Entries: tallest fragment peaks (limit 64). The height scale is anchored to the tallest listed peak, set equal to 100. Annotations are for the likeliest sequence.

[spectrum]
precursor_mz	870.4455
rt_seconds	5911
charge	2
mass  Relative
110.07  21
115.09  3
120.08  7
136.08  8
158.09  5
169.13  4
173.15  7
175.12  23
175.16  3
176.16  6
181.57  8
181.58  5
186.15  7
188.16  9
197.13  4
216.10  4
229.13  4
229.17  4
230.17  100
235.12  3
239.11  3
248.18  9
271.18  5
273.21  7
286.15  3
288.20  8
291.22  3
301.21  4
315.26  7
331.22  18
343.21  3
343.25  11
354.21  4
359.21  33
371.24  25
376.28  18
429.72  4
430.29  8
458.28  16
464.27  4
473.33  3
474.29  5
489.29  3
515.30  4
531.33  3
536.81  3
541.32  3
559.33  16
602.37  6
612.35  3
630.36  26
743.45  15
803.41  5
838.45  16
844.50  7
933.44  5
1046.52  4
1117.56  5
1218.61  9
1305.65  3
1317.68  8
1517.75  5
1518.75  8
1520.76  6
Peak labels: 230.17 = intact tag, 359.21 = b(1), 630.36 = b(4), 371.24 = y(3)-CH4SO, 175.12 = y(1), 331.22 = a(1), 838.45 = precursor-CH4SO++, 559.33 = b(3), 458.28 = b(2), 743.45 = b(5), 1218.61 = y(11)-CH4SO, 430.29 = a(2), 288.20 = y(2), 1317.68 = y(12)-CH4SO, 844.50 = b(6), 602.37 = a(4), 158.09 = y(1)-NH3, 1117.56 = y(10)-CH4SO, 271.18 = y(2)-NH3, 933.44 = y(8)-CH4SO, 1046.52 = y(9)-CH4SO, 1305.65 = b(10), 612.35 = b(4)-H2O, 541.32 = b(3)-H2O, 531.33 = a(3)
Best candidate: (tmt)-EVTALTSQMDM(ox)LR
Est. probability: 0.65
Not ruled out: (tmt)-EVTALTSQM(ox)DMLR (confidence 0.30)
Too few site-determining ions to place the modification firmly.
Observed mass: 1738.876 Da

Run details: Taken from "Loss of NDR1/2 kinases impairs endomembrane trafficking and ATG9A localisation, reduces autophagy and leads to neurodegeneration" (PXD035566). The analysed material came from Mus musculus. Hippocampus lysis, trypsin digestion, TMT 10-plex labelling, pooling, C18 cleanup, sequential TiO2/Fe-NTA phosphoenrichment (flow-through for total proteome), high-pH reversed-phase fractionation; DDA on Orbitrap Eclipse with HCD MS2 or SPS MS3. Experimental condition: strain: C57BL/6J background; material: hippocampus; time: postnatal day 20; extract: total proteome (phospho-enrichment flow-through), high-pH reversed-phase fraction; tmt mix: 5 control and 5 Ndr1/2 double knockout hippocampi; fraction: high-pH fraction 4. Peptides were produced with trypsin as the protease. For these measurements the instrument was Orbitrap Eclipse and fragmentation was done by HCD.